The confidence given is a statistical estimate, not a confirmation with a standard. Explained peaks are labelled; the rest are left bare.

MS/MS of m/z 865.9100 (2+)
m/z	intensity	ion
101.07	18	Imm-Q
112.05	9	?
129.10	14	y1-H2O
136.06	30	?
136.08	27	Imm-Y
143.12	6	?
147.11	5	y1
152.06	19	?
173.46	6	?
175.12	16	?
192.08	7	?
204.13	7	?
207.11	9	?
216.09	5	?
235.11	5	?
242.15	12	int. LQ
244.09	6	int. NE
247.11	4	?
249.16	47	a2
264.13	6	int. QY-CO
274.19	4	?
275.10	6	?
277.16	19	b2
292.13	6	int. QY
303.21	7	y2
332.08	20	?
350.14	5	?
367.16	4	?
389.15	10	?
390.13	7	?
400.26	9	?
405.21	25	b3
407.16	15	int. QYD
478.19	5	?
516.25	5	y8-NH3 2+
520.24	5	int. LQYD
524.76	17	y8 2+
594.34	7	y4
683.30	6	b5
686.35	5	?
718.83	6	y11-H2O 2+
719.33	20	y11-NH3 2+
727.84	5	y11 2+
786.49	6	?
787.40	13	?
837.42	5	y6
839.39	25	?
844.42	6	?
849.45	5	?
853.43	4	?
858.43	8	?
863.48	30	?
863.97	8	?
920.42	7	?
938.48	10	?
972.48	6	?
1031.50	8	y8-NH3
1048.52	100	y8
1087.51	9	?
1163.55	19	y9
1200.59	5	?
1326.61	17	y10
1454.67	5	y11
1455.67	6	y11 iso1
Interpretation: YLQYDPNNEQYRK [0.99]
Calculated monoisotopic mass: 1729.8060 Da
Error: -0.3 ppm
Cleavages seen: 8 of 12
Precursor neutral mass: 1729.805 Da
Stretches of unproven order: Y1-L2, P6-N7, N8-E9, Q10-Y11

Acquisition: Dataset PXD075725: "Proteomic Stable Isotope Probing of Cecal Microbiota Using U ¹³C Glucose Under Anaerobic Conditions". The sample: organism: mouse cecal microbiota; treatment: 100% U-13C glucose labelling; medium: deoxygenated M9 medium with 0.3 g/L sodium thioglycolate; setting: anaerobic incubation. The protein sample was treated with trypsin for digestion. MS/MS on Orbitrap Fusion Lumos, fragmentation by HCD.